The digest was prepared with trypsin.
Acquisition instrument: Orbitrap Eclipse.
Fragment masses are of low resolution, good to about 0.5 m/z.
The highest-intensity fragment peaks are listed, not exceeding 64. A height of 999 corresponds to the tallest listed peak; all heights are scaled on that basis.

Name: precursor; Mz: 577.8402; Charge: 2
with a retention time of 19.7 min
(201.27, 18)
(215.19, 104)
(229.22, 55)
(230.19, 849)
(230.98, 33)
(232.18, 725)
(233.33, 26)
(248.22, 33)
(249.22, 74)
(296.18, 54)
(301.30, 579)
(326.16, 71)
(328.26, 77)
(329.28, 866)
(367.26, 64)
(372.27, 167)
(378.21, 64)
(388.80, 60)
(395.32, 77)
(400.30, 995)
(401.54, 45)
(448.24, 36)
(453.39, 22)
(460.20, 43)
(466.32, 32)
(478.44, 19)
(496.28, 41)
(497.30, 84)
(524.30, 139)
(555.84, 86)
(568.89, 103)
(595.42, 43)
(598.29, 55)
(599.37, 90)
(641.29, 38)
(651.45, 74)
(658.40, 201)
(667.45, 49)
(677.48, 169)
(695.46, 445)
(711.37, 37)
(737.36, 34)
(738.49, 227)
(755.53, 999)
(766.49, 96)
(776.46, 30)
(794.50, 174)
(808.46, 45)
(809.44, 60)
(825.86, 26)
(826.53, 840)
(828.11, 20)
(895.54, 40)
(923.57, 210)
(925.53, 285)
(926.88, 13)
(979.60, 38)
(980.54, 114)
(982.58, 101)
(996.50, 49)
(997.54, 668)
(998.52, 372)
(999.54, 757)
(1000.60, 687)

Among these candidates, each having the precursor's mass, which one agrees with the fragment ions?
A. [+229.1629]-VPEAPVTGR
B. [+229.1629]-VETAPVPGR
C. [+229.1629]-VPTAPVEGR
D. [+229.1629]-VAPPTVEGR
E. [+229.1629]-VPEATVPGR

D, i.e. [+229.1629]-VAPPTVEGR.

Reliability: 0.99
Peak annotations: 232.18 = y2 | 460.20 = y4 | 658.40 = y6 | 755.53 = y7 | 378.21 = y7 2+ | 826.53 = y8 | 329.28 = b1 | 400.30 = b2 | 497.30 = b3 | 695.46 = b5 | 794.50 = b6 | 923.57 = b7 | 980.54 = b8 | 215.19 = y2-NH3 | 641.29 = y6-NH3 | 737.36 = y7-H2O | 738.49 = y7-NH3 | 808.46 = y8-H2O | 809.44 = y8-NH3 | 677.48 = b5-H2O | 776.46 = b6-H2O | 301.30 = a1 | 372.27 = a2 | 667.45 = a5 | 766.49 = a6 | 895.54 = a7 | 568.89 = precursor-H2O 2+